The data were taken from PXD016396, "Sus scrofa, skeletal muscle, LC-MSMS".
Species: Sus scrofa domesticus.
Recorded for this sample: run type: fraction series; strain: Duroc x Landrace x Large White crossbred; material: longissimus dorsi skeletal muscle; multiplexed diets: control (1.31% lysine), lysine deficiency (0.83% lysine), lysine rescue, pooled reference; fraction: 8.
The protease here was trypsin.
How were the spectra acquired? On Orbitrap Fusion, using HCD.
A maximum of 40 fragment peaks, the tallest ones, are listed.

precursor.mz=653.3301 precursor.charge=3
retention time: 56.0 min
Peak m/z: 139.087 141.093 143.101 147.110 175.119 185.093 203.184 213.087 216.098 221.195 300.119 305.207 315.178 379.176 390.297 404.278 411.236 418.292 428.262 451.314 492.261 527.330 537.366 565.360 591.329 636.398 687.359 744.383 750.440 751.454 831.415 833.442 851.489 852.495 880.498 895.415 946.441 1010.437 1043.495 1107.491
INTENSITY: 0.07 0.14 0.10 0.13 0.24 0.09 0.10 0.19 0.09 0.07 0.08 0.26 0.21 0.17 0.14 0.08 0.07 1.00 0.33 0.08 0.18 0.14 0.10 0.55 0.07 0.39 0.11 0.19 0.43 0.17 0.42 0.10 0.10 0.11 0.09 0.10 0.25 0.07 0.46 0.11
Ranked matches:
- (+304.21)-IFANTPDSGC(+57.02)VLGM(+15.99)R - confident, 99%
Explained intensity: 81%; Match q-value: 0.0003; Measured neutral mass: 1956.968 Da; Residues the ladder does not order: S8-C10, G13-M14
Peak identities:
- 175.119: y1 +R
- 379.176: y3 +GM(+15.99)
- 492.261: y4 +L
- 591.329: y5 +V
- 895.415: y8 +SGC(+57.02)
- 1010.437: y9 +D
- 1107.491: y10 +P
- 418.292: b1 +(+304.21)-I
- 565.360: b2 +F
- 636.398: b3 +A
- 750.440: b4 +N
- 851.489: b5 +T
- 315.178: y3-CH4SO
- 428.262: y4-CH4SO
- 527.330: y5-CH4SO
- 687.359: y6-CH4SO
- 744.383: y7-CH4SO
- 831.415: y8-CH4SO
- 946.441: y9-CH4SO
- 1043.495: y10-CH4SO
- 390.297: a1
- 537.366: a2
- 185.093: int PD-CO
- 213.087: int PD
- 216.098: int NT
- 300.119: int PDS
- 852.495: b5 iso1